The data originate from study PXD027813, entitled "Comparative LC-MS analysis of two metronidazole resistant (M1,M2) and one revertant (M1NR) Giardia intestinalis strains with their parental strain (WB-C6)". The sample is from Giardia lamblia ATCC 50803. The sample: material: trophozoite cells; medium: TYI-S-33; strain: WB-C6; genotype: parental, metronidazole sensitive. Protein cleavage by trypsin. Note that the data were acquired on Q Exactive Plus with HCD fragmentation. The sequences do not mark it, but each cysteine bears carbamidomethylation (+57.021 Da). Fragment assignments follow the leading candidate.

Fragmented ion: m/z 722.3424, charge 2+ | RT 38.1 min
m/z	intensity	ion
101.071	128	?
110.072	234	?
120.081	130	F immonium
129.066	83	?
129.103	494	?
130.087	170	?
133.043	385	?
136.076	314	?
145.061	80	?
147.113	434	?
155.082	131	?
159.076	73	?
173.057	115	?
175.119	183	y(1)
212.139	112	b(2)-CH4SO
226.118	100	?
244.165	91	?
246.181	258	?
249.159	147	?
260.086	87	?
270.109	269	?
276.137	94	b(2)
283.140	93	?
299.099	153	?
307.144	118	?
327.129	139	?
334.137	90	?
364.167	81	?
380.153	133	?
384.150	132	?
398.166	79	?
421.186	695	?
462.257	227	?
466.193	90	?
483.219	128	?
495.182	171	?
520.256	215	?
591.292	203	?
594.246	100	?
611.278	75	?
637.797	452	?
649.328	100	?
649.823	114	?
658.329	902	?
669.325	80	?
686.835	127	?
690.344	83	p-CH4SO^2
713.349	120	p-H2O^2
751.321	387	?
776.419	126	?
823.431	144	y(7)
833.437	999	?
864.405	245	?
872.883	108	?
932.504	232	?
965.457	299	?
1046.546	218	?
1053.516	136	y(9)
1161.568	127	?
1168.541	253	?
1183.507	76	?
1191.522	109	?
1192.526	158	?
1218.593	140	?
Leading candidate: M[+15.9949]KDTEGTEFLTR (90%)
Chemical formula: C60H98N16O23S
Calculated monoisotopic mass: 1442.6711 Da
Backbone bonds with an ion: 4 of 11
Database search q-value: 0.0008
Measured neutral mass: 1442.670 Da
Stretches of unproven order: M1-K2, T4-E5, G6-T11
Probable co-eluting peptide: DGSGCTLCAVGGCK, charge 2, m/z 721.30; its peaks: y(1) 147.113, b(2) 173.057, b(3) 260.086, y(2) 307.144, y(3) 364.167, y(4) 421.186, y(5) 520.256, y(6) 591.292, y(7) 751.321, y(8) 864.405, y(9) 965.457